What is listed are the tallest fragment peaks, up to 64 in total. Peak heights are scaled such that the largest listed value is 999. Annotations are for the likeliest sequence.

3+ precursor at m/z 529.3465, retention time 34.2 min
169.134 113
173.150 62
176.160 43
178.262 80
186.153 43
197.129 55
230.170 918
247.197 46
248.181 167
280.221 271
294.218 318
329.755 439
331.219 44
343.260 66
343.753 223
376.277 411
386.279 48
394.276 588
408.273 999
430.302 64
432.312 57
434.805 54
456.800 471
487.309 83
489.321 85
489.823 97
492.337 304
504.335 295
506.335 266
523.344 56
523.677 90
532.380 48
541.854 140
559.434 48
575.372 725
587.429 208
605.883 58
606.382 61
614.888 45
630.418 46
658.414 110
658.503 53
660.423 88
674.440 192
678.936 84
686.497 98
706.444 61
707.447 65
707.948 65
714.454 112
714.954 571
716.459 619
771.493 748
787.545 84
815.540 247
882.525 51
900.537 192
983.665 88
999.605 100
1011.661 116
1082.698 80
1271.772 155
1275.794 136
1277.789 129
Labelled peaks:
ion	m/z
y1 +K[TMT6plex]	376.277
y2 +Q	504.335
y3 +A	575.372
y4 +V	674.440
y5 +P	771.493
y6 +E	900.537
y7 +V	999.605
b1 +[TMT6plex]-K[TMT6plex]	587.429
b1^2+	294.218
b2 +V	686.497
b2^2+	343.753
b3 +E	815.540
b3^2+	408.273
b4^2+ +P	456.800
b5 +V	1011.661
b5^2+	506.335
b6 +A	1082.698
b6^2+	541.854
b7^2+ +Q	605.883
y2-NH3	487.309
y6-H2O	882.525
a1	559.434
a2	658.503
a3	787.545
a5	983.665
precursor-H2O^3+	523.344
precursor-NH3^3+	523.677
PV-CO internal	169.134
PV internal	197.129
intact tag	230.170
b7^2+ isotope	606.382
First choice: [TMT6plex]-K[TMT6plex]VEPVAQK[TMT6plex] [near certain]
Mods: a TMT 6/10/11-plex tag on the N-terminus, a TMT 6/10/11-plex tag on K1 and a TMT 6/10/11-plex tag on K8
Calculated monoisotopic mass: 1585.0172 Da
Precursor error: +0.3 ppm
Explained intensity: 61%
Backbone bonds with an ion: 7 of 7

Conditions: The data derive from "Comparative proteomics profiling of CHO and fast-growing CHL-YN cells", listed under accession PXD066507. The sample was taken from Cricetulus griseus. Digest: trypsin. Recorded with HCD fragmentation (instrument: Orbitrap Fusion Lumos).